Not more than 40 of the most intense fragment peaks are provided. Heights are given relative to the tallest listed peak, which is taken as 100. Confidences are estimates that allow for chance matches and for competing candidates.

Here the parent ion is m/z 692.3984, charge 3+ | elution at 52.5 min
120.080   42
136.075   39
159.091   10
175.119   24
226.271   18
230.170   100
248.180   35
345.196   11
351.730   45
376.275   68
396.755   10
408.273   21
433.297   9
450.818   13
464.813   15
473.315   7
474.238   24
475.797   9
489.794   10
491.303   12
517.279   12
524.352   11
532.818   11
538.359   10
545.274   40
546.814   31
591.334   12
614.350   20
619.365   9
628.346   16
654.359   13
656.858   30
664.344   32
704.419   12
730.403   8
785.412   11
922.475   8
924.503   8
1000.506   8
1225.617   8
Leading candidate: [+229.1629]-K[+229.1629]DLLFSQMYDK[+229.1629]
Match confidence: 99%
Mods: a TMT 6/10/11-plex tag on the N-terminus, a TMT 6/10/11-plex tag on K1 and a TMT 6/10/11-plex tag on K11 | Calculated mass: 2074.1741 Da | Precursor error: -0.4 ppm | Explained intensity: 46% | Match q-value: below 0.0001 | Species: Homo sapiens | Measured neutral mass: 2074.173 Da | Order not shown by the fragments: K1-D2, S6-Q7
Interpreted peaks:
230.170,tag ion
376.275,y1
351.730,b2^2
120.080,Imm-F
136.075,Imm-Y
408.273,b3^2
464.813,b4^2
654.359,y3
491.303,y2
785.412,y4
538.359,b5^2
1000.506,y6

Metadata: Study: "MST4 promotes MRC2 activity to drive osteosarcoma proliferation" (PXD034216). Origin (species): Homo sapiens. Digested with trypsin. Fragmentation by HCD; spectra measured on Orbitrap Fusion.